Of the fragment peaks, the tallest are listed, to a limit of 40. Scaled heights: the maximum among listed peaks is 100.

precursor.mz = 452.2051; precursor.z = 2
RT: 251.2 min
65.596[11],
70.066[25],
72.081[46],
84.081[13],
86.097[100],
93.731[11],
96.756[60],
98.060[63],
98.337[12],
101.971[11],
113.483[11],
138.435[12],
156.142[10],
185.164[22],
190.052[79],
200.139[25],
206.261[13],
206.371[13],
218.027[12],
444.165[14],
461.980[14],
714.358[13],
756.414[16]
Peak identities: 714.358 = y6, 190.052 = b1 +[Acetyl]-M[Oxidation], 200.139 = y2-H2O, 70.066 = imm. P, 84.081 = imm. K-NH3
Hits:
* [Acetyl]-M[Oxidation]DFPHAK: 60%
* another sequence or form: 40%
Measured neutral mass: 902.396 Da

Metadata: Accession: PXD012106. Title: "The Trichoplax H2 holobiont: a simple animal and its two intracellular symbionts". Sample organism: Trichoplax sp. H2. Sample details: material: whole animals. Proteins were subjected to digestion with trypsin. The spectra come from Q Exactive, and fragmentation was by HCD.